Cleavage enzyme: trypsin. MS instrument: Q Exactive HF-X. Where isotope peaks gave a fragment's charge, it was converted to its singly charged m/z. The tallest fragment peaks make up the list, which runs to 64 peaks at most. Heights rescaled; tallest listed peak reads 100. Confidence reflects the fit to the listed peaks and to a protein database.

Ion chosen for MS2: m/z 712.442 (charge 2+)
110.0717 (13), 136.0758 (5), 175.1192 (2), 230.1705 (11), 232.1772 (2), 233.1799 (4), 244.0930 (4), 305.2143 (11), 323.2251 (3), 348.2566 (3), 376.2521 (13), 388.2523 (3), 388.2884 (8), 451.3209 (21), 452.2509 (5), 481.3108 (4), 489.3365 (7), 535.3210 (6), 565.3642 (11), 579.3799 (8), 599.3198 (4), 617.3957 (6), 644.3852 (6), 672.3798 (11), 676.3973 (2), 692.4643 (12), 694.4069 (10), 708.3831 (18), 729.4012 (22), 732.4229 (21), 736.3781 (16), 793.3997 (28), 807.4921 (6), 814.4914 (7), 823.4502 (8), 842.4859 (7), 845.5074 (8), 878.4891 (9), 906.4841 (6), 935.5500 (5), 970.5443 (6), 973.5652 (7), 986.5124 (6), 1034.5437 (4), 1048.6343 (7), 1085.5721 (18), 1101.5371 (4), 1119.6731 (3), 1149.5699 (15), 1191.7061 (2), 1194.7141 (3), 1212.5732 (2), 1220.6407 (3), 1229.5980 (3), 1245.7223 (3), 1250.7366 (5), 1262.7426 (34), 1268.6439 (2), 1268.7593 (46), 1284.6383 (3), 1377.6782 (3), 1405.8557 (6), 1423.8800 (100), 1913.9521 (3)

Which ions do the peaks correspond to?
y1+ +K[TMTpro] at 451.3209 | y2+ +Q at 579.3799 | y3+ +I at 692.4643 | y4+ +D at 807.4921 | y5+ +Q at 935.5500 | y6+ +L at 1048.6343 | b1+ +[TMTpro]-A at 376.2521 | b2+ +L at 489.3365 | b3+ +Q at 617.3957 | b4+ +D at 732.4229 | b5+ +I at 845.5074 | b6+ +Q at 973.5652 | a1+ at 348.2566 | prec+ at 1423.8800 | whole tag at 305.2143

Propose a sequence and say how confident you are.
[TMTpro]-ALQDIQK[TMTpro] [99%]

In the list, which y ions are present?
y1, y2, y3, y4, y5 and y6.

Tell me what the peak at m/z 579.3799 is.
The identity of the m/z 579.3799 peak is y2+: the last 2 residues (QK), charge 1+.

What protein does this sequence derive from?
Early endosome antigen 1 (EEA1, Q15075), residues 1104 to 1110.